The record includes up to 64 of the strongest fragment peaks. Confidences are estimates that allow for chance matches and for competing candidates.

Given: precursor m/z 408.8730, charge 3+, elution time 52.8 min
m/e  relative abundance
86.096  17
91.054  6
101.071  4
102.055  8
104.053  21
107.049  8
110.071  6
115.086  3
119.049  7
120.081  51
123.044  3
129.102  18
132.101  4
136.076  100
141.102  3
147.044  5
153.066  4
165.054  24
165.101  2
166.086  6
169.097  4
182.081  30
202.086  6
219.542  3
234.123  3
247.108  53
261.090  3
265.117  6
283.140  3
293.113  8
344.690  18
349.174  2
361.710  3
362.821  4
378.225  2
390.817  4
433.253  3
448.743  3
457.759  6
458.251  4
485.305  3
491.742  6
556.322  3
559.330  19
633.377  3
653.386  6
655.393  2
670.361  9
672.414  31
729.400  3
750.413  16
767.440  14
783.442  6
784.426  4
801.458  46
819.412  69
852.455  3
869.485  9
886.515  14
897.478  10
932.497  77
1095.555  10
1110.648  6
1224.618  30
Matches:
  EYMEVRERI (99%)
Chemical formula: C52H85N15O17S
Calculated mass: 1223.5969 Da
Mass error: +0.3 ppm
Source protein: Transmembrane emp24 domain-containing protein 2 (TMED2, Q15363)
Protein positions: 149-157
Neutral mass: 1223.597 Da
Order taken from the database: V5-R8
Peak annotations:
| m/z | ion |
|---|---|
| 132.101 | y(1) |
| 672.414 | y(5) |
| 801.458 | y(6) |
| 932.497 | y(7) |
| 1095.555 | y(8) |
| 293.113 | b(2) |
| 556.322 | y(4)-NH3 |
| 655.393 | y(5)-NH3 |
| 783.442 | y(6)-H2O |
| 784.426 | y(6)-NH3 |
| 102.055 | a(1) |
| 265.117 | a(2) |
| 86.096 | Imm-L/I |
| 104.053 | Imm-M |
| 136.076 | Imm-Y |

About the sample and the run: The biological source of the sample is Homo sapiens. The sample: extract: MHC class I immunoprecipitated peptides. Note that the peptides were measured with no protease digestion. Instrument: orbitrap.